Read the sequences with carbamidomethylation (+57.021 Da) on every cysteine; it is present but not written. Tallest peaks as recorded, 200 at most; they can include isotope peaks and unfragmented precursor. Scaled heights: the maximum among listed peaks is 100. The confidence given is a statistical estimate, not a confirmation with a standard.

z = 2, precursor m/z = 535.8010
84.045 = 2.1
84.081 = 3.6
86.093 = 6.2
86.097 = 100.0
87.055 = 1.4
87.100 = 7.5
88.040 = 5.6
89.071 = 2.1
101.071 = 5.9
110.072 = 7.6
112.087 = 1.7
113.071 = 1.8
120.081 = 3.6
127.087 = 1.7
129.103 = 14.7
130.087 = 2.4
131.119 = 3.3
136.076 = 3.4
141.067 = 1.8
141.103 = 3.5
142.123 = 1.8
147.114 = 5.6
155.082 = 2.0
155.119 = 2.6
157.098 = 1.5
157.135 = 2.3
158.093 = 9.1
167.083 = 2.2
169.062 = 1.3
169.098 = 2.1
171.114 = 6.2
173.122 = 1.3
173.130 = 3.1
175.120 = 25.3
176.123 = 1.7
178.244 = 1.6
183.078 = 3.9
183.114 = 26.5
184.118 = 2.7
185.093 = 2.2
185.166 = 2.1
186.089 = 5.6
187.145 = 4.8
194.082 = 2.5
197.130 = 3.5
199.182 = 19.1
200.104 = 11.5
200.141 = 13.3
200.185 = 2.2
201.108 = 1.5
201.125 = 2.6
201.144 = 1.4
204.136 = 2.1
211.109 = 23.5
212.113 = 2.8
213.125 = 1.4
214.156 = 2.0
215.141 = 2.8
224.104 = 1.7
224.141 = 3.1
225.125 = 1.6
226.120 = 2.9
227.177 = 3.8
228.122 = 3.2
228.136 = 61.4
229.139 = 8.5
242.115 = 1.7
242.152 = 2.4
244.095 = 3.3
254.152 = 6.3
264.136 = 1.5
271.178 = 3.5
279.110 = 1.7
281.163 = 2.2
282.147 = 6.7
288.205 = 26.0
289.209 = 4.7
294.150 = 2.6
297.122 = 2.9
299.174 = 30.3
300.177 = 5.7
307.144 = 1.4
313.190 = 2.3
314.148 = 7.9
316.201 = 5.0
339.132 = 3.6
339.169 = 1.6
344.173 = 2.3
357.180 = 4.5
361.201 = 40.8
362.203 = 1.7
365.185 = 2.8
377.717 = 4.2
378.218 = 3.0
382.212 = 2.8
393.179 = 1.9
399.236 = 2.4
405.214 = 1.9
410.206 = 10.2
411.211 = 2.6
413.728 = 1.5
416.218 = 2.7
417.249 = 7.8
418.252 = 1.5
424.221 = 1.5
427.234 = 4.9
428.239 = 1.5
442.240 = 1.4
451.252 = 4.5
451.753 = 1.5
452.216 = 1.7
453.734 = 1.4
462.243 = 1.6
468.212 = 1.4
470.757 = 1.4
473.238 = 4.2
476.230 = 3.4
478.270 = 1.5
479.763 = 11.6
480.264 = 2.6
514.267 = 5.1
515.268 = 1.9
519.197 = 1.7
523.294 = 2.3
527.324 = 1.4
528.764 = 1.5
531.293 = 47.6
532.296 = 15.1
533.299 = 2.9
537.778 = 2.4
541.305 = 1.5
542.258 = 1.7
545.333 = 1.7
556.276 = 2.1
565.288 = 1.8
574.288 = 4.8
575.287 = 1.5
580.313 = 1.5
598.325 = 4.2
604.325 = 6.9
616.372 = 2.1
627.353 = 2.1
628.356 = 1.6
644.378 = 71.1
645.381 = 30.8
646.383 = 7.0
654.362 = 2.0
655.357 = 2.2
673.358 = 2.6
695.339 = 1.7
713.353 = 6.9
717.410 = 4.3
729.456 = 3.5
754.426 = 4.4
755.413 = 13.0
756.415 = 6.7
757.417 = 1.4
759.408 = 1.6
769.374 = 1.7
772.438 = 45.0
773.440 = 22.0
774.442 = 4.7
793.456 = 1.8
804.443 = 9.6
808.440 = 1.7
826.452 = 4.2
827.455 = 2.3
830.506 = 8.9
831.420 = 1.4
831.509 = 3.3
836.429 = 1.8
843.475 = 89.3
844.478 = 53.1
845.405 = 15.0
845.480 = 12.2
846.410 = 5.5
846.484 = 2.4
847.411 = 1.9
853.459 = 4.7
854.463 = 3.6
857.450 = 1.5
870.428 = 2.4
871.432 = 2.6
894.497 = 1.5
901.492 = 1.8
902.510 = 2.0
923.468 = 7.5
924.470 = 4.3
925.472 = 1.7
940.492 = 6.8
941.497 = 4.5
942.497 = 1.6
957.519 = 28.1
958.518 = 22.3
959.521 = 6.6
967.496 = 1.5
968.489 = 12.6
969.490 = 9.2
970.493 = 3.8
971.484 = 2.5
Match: LNAQINELR (confidence 99%)
Formula: C45H79N15O15 | Calculated mass: 1069.5880 Da | Error: -0.5 ppm | Backbone bonds with an ion: 8 of 8 | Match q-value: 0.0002 | Residues the ladder does not order: none
Peak labels:
86.097: Imm-L/I
843.475: y7
644.378: y5
228.136: b2
844.478: y7 M+1
531.293: y4
772.438: y6
645.381: y5 M+1
299.174: b3
957.519: y8
288.205: y2
175.120: y1
211.109: b2-NH3
958.518: y8 M+1
773.440: y6 M+1
532.296: y4 M+1
200.141: a2
755.413: y6-NH3
845.480: y7 M+2
200.104: internal AQ
410.206: b4-NH3
158.093: y1-NH3
229.139: b2 M+1
314.148: internal NAQ
417.249: y3
87.100: Imm-L/I M+1
646.383: y5 M+2
940.492: y8-NH3
282.147: b3-NH3
756.415: y6-NH3 M+1
959.521: y8 M+2
101.071: Imm-Q
300.177: b3 M+1
186.089: internal NA
514.267: y4-NH3
427.234: b4
774.442: y6 M+2
289.209: y2 M+1
357.180: internal INE
941.497: y8-NH3 M+1
754.426: y6-H2O
826.452: y7-NH3
377.717: y6-H2O++
271.178: a3
244.095: internal NE
378.218: y6-H2O++ M+1
533.299: y4 M+2
212.113: b2-NH3 M+1
411.211: b4-NH3 M+1
399.236: y3-H2O
242.152: internal QI
846.484: y7 M+3
313.190: internal AQI
827.455: y7-NH3 M+1
523.294: b5-NH3
281.163: b3-H2O
84.045: Imm-E-H2O
627.353: y5-NH3
654.362: b6
214.156: internal QI-CO
515.268: y4-NH3 M+1
112.087: Imm-R-NH3
176.123: y1 M+1
942.497: y8-NH3 M+2
628.356: y5-NH3 M+1
339.169: internal INE-H2O
418.252: y3 M+1
413.728: y7-NH3++
428.239: b4 M+1
201.108: internal AQ M+1
757.417: y6-NH3 M+2
87.055: Imm-N

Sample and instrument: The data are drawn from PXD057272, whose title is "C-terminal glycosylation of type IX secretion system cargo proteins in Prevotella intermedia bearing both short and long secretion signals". The biological source of the sample is Prevotella intermedia ATCC 25611 = DSM 20706. Sample details: strain: ATCC 25611; medium: brain-heart infusion and tryptic soy broth with hemin, vitamin K and cysteine; time: 24 h growth. Digest: trypsin. Instrument for these spectra: Orbitrap Fusion Lumos.